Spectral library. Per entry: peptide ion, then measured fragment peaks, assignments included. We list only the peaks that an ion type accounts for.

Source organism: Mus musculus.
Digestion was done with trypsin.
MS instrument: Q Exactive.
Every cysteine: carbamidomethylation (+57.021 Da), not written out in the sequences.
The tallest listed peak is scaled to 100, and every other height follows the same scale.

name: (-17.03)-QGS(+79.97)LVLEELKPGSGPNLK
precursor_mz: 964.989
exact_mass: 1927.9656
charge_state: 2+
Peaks
m/z=129.102, i=14, assignment=y1-H2O
m/z=130.086, i=4, assignment=y1-NH3
m/z=147.113, i=7, assignment=y1
m/z=185.165, i=4, assignment=internal LV-CO
m/z=213.159, i=4, assignment=internal LV
m/z=242.187, i=4, assignment=y2-H2O
m/z=243.134, i=9, assignment=internal LE
m/z=259.092, i=4, assignment=internal EE
m/z=260.197, i=4, assignment=y2
m/z=336.059, i=5, assignment=b3
m/z=342.202, i=3, assignment=internal VLE
m/z=351.166, i=80, assignment=b4-H3PO4
m/z=372.177, i=15, assignment=internal LEE
m/z=421.148, i=4, assignment=a4
m/z=449.142, i=16, assignment=b4
m/z=450.234, i=38, assignment=b5-H3PO4
m/z=485.261, i=5, assignment=internal LEEL
m/z=520.216, i=18, assignment=a5
m/z=528.314, i=6, assignment=y5
m/z=548.211, i=44, assignment=b5
m/z=563.319, i=12, assignment=b6-H3PO4
m/z=615.346, i=5, assignment=y6
m/z=661.294, i=8, assignment=b6
m/z=672.366, i=7, assignment=y7
m/z=691.388, i=7, assignment=y13++
m/z=692.362, i=7, assignment=b7-H3PO4
m/z=751.409, i=11, assignment=y8-H2O
m/z=752.399, i=9, assignment=y8-NH3
m/z=769.419, i=100, assignment=y8
m/z=790.336, i=4, assignment=b7
m/z=880.488, i=3, assignment=y9-NH3
m/z=897.514, i=21, assignment=y9
m/z=916.001, i=11, assignment=p-H3PO4++
m/z=1010.600, i=12, assignment=y10
m/z=1121.627, i=5, assignment=y11-H2O
m/z=1139.641, i=14, assignment=y11
m/z=1250.669, i=5, assignment=y12-H2O
m/z=1268.684, i=16, assignment=y12
m/z=1364.750, i=3, assignment=y13-NH3
m/z=1381.769, i=16, assignment=y13
Confidence: 0.99

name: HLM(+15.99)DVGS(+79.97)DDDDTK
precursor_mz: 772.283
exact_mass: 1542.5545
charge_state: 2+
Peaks
m/z=129.102, i=50, assignment=y1-H2O
m/z=130.086, i=10, assignment=y1-NH3
m/z=147.113, i=31, assignment=y1
m/z=223.155, i=75, assignment=a2
m/z=230.150, i=9, assignment=y2-H2O
m/z=248.160, i=61, assignment=y2
m/z=251.150, i=100, assignment=b2
m/z=363.187, i=11, assignment=y3
m/z=449.217, i=7, assignment=b4-CH4SO
m/z=478.214, i=10, assignment=y4
m/z=513.212, i=11, assignment=b4
m/z=593.242, i=9, assignment=y5
m/z=612.283, i=23, assignment=b5
m/z=723.300, i=7, assignment=p-H3PO4++
m/z=834.309, i=30, assignment=y8-H3PO4
m/z=933.371, i=9, assignment=y9-H3PO4
m/z=1048.409, i=8, assignment=y10-H3PO4
Confidence: 0.99

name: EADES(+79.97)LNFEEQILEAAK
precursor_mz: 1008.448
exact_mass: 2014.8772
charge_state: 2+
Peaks
m/z=120.081, i=15, assignment=imm(F)
m/z=129.102, i=44, assignment=y1-H2O
m/z=130.087, i=25, assignment=y1-NH3
m/z=147.113, i=50, assignment=y1
m/z=173.093, i=10, assignment=a2
m/z=201.123, i=16, assignment=y2-NH3
m/z=215.139, i=12, assignment=internal LE-CO
m/z=218.150, i=58, assignment=y2
m/z=243.134, i=14, assignment=internal LE
m/z=245.077, i=24, assignment=internal DE
m/z=262.116, i=12, assignment=internal NF
m/z=289.187, i=90, assignment=y3
m/z=298.103, i=55, assignment=b3-H2O
m/z=314.171, i=14, assignment=internal LEA
m/z=316.115, i=17, assignment=b3
m/z=385.206, i=13, assignment=internal LEAA
m/z=400.217, i=14, assignment=y4-H2O
m/z=418.229, i=66, assignment=y4
m/z=531.314, i=100, assignment=y5
m/z=627.259, i=18, assignment=b6-H3PO4
m/z=644.397, i=15, assignment=y6
m/z=772.457, i=22, assignment=y7
m/z=901.497, i=59, assignment=y8
m/z=1030.540, i=76, assignment=y9
m/z=1177.607, i=56, assignment=y10
m/z=1291.648, i=66, assignment=y11
Confidence: 0.99

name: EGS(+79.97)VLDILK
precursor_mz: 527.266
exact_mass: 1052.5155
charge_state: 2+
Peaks
m/z=129.102, i=28, assignment=y1-H2O
m/z=130.086, i=33, assignment=y1-NH3
m/z=147.113, i=56, assignment=y1
m/z=169.061, i=11, assignment=b2-H2O
m/z=229.118, i=19, assignment=internal LD
m/z=242.186, i=7, assignment=y2-H2O
m/z=256.095, i=4, assignment=b3-H3PO4
m/z=260.197, i=39, assignment=y2
m/z=342.203, i=35, assignment=internal LDI
m/z=373.281, i=36, assignment=y3
m/z=413.757, i=5, assignment=y8-H3PO4++
m/z=488.308, i=49, assignment=y4
m/z=601.391, i=100, assignment=y5
Confidence: 0.99